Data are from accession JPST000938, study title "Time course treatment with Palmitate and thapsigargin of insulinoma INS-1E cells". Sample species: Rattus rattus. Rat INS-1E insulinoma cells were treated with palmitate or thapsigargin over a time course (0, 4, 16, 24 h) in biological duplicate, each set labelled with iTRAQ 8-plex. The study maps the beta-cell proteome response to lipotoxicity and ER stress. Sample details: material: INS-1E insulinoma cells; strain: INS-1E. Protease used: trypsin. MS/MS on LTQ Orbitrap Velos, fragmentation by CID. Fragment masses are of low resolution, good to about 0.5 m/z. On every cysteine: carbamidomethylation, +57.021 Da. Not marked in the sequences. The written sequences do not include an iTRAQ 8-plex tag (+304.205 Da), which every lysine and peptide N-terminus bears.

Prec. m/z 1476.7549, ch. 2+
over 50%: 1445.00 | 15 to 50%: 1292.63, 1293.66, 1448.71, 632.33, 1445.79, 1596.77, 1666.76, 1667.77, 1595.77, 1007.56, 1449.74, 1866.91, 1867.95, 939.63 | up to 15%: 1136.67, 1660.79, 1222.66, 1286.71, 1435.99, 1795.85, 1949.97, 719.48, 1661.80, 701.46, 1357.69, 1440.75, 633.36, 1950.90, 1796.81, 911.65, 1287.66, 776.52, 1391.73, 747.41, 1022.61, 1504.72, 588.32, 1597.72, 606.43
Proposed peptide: SLTLGYM[Oxidation]AEAFGVGVEFIDQELSR 99%
PTMs: oxidation on M7 | Molecular formula: C125[13C]7H206N31[15N]O42S | Bond coverage: 15 of 23 | Source protein: 26S proteasome non-ATPase regulatory subunit 6 (Psmd6, Q6PCT9) | Location: 313-336 | Precursor neutral mass: 2951.495 Da
Annotation: y11 (1292.63), y11 iso1 (1293.66), y13 (1448.71), y5 (632.33), y15 (1666.76), y15 iso1 (1667.77), y14 (1595.77), y8 (1007.56), y13 iso1 (1449.74), y17 (1866.91), y17 iso1 (1867.95), b6 (939.63), y9 (1136.67), b13 (1660.79), b9 (1286.71), y16 (1795.85), b4 (719.48), b13 iso1 (1661.80), b4-H2O (701.46), b10 (1357.69), y5 iso1 (633.36), y16 iso1 (1796.81), a6 (911.65), b9 iso1 (1287.66), b5 (776.52), y12 (1391.73), y6 (747.41), b11 (1504.72), b3-H2O (588.32), b3 (606.43)